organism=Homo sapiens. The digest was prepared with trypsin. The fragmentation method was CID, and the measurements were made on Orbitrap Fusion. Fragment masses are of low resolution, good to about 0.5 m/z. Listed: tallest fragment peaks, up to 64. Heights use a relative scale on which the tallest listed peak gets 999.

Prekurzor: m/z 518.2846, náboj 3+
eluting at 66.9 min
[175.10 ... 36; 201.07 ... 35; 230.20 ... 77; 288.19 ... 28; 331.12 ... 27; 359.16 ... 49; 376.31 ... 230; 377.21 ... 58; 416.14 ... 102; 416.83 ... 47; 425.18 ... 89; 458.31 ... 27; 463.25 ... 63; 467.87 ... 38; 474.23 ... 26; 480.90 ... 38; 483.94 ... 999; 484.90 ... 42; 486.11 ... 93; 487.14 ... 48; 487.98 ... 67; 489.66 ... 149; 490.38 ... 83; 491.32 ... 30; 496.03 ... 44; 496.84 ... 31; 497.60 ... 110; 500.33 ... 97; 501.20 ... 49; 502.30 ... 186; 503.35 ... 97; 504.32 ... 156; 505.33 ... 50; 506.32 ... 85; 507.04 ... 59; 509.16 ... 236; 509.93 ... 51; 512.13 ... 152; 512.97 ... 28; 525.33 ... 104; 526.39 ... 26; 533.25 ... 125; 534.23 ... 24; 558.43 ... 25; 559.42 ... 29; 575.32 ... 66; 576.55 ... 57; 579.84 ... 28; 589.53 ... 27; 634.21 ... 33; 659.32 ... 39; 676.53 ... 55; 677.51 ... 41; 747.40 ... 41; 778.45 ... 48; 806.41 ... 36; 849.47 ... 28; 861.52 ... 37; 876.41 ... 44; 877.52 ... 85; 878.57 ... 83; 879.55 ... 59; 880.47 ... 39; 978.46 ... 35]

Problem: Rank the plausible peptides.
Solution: [TMT6plex]-GSPYGSAEAQK[TMT6plex]
Estimated confidence: 0.99
Other possibilities: none

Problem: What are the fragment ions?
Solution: 376.31 = y1; 504.32 = y2; 489.66 = b8^2+; 533.25 = y8-NH3^2+ or y8-H2O^2+; 525.33 = b9^2+; 416.14 = b7-H2O^2+; 425.18 = b7^2+; 575.32 = y3; 377.21 = y1 iso1; 505.33 = y2 iso1; 778.45 = b6; 978.46 = b8; 849.47 = b7